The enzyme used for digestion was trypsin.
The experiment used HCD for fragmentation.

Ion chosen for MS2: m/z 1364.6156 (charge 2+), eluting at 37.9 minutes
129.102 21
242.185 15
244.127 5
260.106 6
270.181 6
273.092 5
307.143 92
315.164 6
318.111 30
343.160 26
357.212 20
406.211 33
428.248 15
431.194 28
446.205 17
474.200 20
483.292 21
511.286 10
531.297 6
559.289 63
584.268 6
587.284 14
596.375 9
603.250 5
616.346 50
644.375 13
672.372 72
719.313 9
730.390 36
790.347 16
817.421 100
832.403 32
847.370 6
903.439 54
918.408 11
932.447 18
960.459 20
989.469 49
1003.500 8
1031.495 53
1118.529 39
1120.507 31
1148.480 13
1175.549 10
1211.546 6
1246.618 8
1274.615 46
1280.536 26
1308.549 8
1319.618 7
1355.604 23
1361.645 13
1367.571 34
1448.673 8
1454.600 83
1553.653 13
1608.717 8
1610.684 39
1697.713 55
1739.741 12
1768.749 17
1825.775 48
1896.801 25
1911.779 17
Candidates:
* IKDAMIC[Carbamidomethyl]AGASGVSSC[Carbamidomethyl]MGDSGGPLVC[Carbamidomethyl]K - 99%
Monoisotopic mass: 2727.2159 Da | Cleavages seen: 22 of 26 | Measured neutral mass: 2727.217 Da | Order not shown by the fragments: I1-K2, P23-L24, C26-K27
Fragment ions:
129.10,y1-H2O
242.19,b2
244.13,internal KD
260.11,internal VC[Carbamidomethyl]
307.14,y2
315.16,internal KDA
318.11,internal DAM
357.21,b3
406.21,y3
428.25,b4
431.19,internal DAMI
446.21,internal KDAM
531.30,a5
559.29,b5
616.35,y5
644.38,a6
672.37,b6
730.39,y7
817.42,y8
832.40,b7
903.44,b8
932.45,y9
960.46,b9
989.47,y10
1003.50,a10
1031.50,b10
1118.53,b11
1120.51,y11
1175.55,b12
1211.55,b25²⁺
1246.62,a13
1274.62,b13
1280.54,y12
1355.60,parent-H2O²⁺
1361.65,b14
1367.57,y13
1448.67,b15
1454.60,y14
1608.72,b16
1610.68,y16
1697.71,y17
1739.74,b17
1768.75,y18
1825.78,y19
1896.80,y20